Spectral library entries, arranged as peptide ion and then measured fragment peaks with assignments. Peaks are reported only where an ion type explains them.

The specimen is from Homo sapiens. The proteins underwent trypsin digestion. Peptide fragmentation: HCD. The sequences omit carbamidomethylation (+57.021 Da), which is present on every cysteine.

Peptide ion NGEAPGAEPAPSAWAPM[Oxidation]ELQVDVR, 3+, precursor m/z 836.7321
159.092 59 W immonium
172.071 18 b2+
175.119 13 y1+
201.087 4 EA internal
226.119 9 APG internal
238.118 11 APS-H2O internal
245.095 15 PM[Oxidation] internal
256.129 6 APS internal
274.187 87 y2+
284.087 5 b3-NH3+
301.114 31 b3+
327.166 5 APSA internal
354.140 7 b4-H2O+
355.123 6 b4-NH3+
355.161 27 GEAP internal
372.151 16 b4+
374.137 11 PM[Oxidation]E internal
389.214 14 y3+
442.208 8 PSAW internal
487.223 6 PM[Oxidation]EL internal
488.284 11 y4+
513.248 8 PSAWA internal
519.782 13 y9-CH4SO++
523.253 15 PGAEPA internal
551.782 86 y9++
587.300 15 y10++
597.262 10 b7+
610.298 7 PAPSAW internal
615.283 5 PM[Oxidation]ELQ internal
616.343 19 y5+
708.293 6 b8-H2O+
709.281 7 b8-NH3+
726.305 23 b8+
729.425 17 y6+
807.894 5 y14++
858.467 25 y7+
894.394 19 b10+
941.503 8 y8-CH4SO+
1005.509 8 y8+
1038.557 79 y9-CH4SO+
1069.025 8 y20++
1102.554 100 y9+
1109.589 13 y10-CH4SO+
1131.503 7 b13-H2O+
1149.516 29 b13+
1173.592 21 y10+
1295.665 5 y11-CH4SO+
1359.674 7 y11+
Posterior probability: 0.99

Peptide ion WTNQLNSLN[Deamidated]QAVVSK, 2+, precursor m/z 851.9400
129.103 13 y1-H2O+
130.085 10 y1-NH3+
147.113 19 y1+
159.092 60 W immonium
216.134 13 y2-H2O+
234.145 81 y2+
243.110 29 NQ internal
288.134 47 b2+
333.214 100 y3+
384.169 18 b3-H2O+
432.280 19 y4+
503.320 25 y5+
513.211 16 b4-NH3+
530.236 14 b4+
631.377 77 y6+
746.401 89 y7+
946.523 58 y9+
1060.572 100 y10+
1173.651 58 y11+
Posterior probability: 0.95

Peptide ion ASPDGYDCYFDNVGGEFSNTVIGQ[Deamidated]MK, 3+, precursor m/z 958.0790
102.056 9 E immonium
115.051 8 GG internal
120.082 100 F immonium
129.103 22 y1-H2O+
130.087 9 y1-NH3+
133.044 17 C(cam) immonium
136.076 26 Y immonium
147.113 33 y1+
186.124 7 NV-CO internal
187.072 7 GE internal
201.124 10 TV internal
213.088 36 PD internal
214.119 8 NV internal
230.079 20 DN internal
244.094 28 GGE internal
276.066 9 DC internal
278.155 64 y2+
464.220 88 y4+
548.201 29 PDGYD internal
563.245 8 a6+
573.233 9 b6-H2O+
577.305 59 y5+
591.241 24 b6+
676.367 18 y6+
706.273 8 b7+
777.413 22 y7+
891.469 34 y8+
978.501 61 y9+
1108.528 7 y10-NH3+
1125.570 40 y10+
1311.617 8 y12+
1351.628 7 y13-NH3+
1368.656 44 y13+
1405.501 8 b12+
Posterior probability: 0.99

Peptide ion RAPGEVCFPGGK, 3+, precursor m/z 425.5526
102.056 10 E immonium
120.082 60 F immonium
129.103 33 y1-H2O+
130.087 27 y1-NH3+
133.044 24 C(cam) immonium
147.114 22 y1+
204.136 14 y2+
212.105 7 PGG internal
228.149 12 b2+
261.157 20 y3+
340.203 8 y4-H2O+
358.210 96 y4+
382.222 29 b4+
483.270 22 a5+
505.280 25 y5+
511.265 100 b5+
582.338 9 a6+
610.334 16 b6+
665.313 25 y6+
Posterior probability: 0.99